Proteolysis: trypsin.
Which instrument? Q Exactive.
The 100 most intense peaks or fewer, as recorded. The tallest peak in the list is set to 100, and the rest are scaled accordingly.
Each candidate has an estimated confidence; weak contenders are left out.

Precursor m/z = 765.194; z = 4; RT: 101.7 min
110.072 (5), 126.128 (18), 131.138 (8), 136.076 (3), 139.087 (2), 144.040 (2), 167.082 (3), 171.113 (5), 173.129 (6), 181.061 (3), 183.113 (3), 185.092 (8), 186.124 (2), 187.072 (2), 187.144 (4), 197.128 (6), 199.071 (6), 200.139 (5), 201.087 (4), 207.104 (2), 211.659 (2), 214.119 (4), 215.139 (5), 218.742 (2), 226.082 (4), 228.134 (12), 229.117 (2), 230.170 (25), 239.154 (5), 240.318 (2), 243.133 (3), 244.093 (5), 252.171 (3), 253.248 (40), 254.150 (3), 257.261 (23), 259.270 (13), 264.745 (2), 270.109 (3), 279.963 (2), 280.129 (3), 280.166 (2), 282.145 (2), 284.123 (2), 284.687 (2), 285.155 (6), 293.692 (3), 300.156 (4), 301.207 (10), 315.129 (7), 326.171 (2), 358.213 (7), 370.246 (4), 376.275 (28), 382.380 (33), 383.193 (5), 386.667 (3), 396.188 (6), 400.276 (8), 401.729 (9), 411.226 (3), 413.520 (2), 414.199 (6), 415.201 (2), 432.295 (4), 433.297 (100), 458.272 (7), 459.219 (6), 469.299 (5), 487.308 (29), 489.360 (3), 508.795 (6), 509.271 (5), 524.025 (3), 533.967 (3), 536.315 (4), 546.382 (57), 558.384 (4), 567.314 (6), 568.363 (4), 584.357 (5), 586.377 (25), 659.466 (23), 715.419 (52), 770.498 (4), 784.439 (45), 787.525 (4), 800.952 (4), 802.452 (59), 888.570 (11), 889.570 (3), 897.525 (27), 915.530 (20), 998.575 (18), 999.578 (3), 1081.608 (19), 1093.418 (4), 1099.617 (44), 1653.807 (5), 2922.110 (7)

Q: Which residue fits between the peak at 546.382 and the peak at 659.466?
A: Taking the difference yields 113.084, in agreement with leucine or isoleucine (L/I), residue mass 113.084.

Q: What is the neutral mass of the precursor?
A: It comes to 3056.747 Da, via (m/z − 1.00728) × 4.

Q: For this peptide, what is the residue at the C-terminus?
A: Lysine (K)

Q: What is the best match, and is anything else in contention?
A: [TMT6plex]-AVSVESLTTIEGLNIAENVTQLIGK[TMT6plex]
Est. probability: 99%

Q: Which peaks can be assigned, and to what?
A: [(433.297, "y2"), (802.452, "b6"), (546.382, "y3"), (715.419, "b5"), (784.439, "b6-H2O"), (1099.617, "b9-H2O"), (487.308, "b3"), (376.275, "y1"), (897.525, "b7-H2O"), (230.170, "cleaved tag"), (586.377, "b4"), (659.466, "y4"), (915.530, "b7"), (126.128, "reporter"), (998.575, "b8-H2O"), (228.134, "int. LN"), (888.570, "y6"), (301.207, "b1"), (400.276, "b2"), (131.138, "reporter"), (315.129, "int. AEN"), (197.128, "int. LT-H2O"), (414.199, "int. EGLN"), (285.155, "int. GLN"), (244.093, "int. EN"), (200.139, "int. LN-CO"), (171.113, "int. GL"), (215.139, "int. LT"), (469.299, "b3-H2O"), (187.144, "int. LT-CO"), (568.363, "b4-H2O"), (214.119, "int. NV"), (300.156, "int. IEG"), (558.384, "a4"), (787.525, "y5"), (226.082, "int. EN-H2O"), (201.087, "int. AE"), (770.498, "y5-NH3"), (243.133, "int. IE"), (889.570, "y6 M+1"), (999.578, "b8-H2O M+1"), (229.117, "int. VE"), (186.124, "int. NV-CO"), (282.145, "int. IEG-H2O"), (415.201, "int. EGLN M+1"), (187.072, "int. EG")]

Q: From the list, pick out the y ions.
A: y1, y2, y3, y4, y5 and y6.

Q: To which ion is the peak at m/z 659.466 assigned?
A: m/z 659.466 is assigned as y4, that is, the last 4 residues (LIGK), charge 1+.